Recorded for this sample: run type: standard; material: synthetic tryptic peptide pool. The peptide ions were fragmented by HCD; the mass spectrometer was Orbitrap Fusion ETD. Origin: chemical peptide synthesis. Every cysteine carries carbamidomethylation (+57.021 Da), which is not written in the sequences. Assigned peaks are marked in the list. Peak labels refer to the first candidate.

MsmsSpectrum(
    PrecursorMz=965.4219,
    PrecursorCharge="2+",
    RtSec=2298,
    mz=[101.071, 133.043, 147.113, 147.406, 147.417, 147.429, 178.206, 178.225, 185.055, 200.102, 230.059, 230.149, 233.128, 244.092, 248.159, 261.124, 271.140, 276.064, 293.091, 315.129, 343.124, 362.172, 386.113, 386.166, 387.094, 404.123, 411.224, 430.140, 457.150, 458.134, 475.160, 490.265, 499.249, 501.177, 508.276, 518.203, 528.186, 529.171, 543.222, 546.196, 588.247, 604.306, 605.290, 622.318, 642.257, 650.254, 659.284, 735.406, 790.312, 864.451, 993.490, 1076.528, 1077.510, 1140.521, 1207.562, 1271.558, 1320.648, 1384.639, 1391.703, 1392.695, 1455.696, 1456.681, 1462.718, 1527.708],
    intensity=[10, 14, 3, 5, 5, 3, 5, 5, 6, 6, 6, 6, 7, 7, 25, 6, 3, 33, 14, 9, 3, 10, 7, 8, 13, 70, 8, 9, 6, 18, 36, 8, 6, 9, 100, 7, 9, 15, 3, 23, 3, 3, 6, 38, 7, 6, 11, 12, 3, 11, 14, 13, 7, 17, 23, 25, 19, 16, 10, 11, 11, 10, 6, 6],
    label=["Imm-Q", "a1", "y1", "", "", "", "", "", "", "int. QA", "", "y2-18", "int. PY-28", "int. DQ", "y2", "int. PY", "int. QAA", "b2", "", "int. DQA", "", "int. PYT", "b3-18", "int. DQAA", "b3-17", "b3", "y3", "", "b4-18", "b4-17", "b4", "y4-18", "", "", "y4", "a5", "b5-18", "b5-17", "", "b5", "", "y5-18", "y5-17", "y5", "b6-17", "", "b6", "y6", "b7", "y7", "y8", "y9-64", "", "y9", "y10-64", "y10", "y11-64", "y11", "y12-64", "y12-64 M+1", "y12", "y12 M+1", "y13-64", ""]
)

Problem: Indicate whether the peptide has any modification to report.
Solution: Yes, as follows: oxidation on M8.

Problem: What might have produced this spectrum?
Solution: CDQAALMM(+15.99)EELNPYTK
Estimated probability: 99%

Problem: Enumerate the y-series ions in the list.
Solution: y1, y2, y3, y4, y5, y6, y7, y8, y9, y10, y11 and y12.